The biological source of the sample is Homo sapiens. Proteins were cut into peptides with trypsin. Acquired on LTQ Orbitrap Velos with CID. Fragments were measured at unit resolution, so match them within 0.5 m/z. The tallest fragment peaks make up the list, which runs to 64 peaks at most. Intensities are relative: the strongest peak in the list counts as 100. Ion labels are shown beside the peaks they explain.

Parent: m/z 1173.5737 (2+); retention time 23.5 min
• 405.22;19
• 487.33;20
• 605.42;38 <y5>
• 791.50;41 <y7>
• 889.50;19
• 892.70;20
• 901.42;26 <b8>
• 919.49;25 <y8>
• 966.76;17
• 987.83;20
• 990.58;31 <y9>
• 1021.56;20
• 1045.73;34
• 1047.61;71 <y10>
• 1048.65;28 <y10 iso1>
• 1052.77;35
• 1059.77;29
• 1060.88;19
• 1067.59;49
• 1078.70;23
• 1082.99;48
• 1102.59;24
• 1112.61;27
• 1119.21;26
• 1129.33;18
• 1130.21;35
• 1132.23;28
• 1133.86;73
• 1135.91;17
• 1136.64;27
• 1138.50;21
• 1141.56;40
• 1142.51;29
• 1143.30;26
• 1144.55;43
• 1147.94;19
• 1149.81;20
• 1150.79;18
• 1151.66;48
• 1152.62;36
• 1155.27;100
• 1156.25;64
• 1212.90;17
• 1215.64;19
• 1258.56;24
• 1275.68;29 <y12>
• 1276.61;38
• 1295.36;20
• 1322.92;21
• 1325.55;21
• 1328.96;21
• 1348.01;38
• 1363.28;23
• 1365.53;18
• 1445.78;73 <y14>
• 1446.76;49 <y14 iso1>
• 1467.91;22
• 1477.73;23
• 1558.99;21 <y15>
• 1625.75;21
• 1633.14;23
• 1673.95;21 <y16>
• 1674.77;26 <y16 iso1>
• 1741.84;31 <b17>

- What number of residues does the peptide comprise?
  Residue count: 22.

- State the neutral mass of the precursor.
  Neutral mass: 2345.133 Da; formula: (m/z − 1.00728) × 2.

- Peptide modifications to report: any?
  None.

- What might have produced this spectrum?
  AWNETADLGLDIGAQGEPLGYR (99%)

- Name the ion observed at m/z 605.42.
  The ion y5 accounts for m/z 605.42: the last 5 residues (PLGYR), charge 1+.

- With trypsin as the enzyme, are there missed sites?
  Missed sites: 0.

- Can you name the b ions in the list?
  b8 and b17.